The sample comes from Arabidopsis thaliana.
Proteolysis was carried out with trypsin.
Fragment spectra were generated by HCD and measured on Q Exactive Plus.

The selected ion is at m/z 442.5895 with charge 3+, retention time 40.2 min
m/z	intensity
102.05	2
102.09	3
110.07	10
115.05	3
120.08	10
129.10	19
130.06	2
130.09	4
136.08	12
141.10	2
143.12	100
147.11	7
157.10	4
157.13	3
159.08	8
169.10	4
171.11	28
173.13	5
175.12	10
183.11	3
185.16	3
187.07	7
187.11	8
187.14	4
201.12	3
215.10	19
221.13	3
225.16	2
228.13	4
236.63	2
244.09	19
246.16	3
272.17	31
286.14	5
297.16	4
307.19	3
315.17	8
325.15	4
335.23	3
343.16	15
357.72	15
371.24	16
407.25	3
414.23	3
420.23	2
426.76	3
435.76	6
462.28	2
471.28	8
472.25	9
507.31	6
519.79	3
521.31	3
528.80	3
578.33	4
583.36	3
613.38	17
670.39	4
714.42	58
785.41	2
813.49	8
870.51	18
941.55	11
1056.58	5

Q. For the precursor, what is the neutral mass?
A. 1324.747 Da, found by subtracting 1.00728 from the m/z and multiplying the difference by 3.

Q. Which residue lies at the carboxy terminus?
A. R, that is, arginine.

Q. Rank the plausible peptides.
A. GLVDAGVTK[GG]VPR (firm, 99%)

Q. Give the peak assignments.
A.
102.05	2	unassigned
102.09	3	unassigned
110.07	10	unassigned
115.05	3	unassigned
120.08	10	unassigned
129.10	19	internal GV-CO
130.06	2	unassigned
130.09	4	unassigned
136.08	12	unassigned
141.10	2	unassigned
143.12	100	a2
147.11	7	unassigned
157.10	4	internal GV
157.13	3	unassigned
159.08	8	internal DA-CO
169.10	4	unassigned
171.11	28	b2
173.13	5	internal VT-CO
175.12	10	y1
183.11	3	internal VT-H2O
185.16	3	unassigned
187.07	7	internal DA
187.11	8	internal VD-CO
187.14	4	unassigned
201.12	3	internal VT
215.10	19	internal VD
221.13	3	unassigned
225.16	2	unassigned
228.13	4	internal AGV
236.63	2	unassigned
244.09	19	internal DAG
246.16	3	unassigned
272.17	31	y2
286.14	5	internal VDA
297.16	4	unassigned
307.19	3	y4 2+
315.17	8	unassigned
325.15	4	unassigned
335.23	3	unassigned
343.16	15	internal VDAG
357.72	15	y5 2+
371.24	16	y3
407.25	3	y6 2+
414.23	3	unassigned
420.23	2	unassigned
426.76	3	y7-H2O 2+
435.76	6	y7 2+
462.28	2	y8-H2O 2+
471.28	8	y8 2+
472.25	9	unassigned
507.31	6	unassigned
519.79	3	y9-H2O 2+
521.31	3	unassigned
528.80	3	y9 2+
578.33	4	y10 2+
583.36	3	unassigned
613.38	17	y4
670.39	4	unassigned
714.42	58	y5
785.41	2	unassigned
813.49	8	y6
870.51	18	y7
941.55	11	y8
1056.58	5	y9

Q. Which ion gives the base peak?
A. Identity of m/z 143.12: a2 - the first 2 residues (GL), charge 1+, minus CO.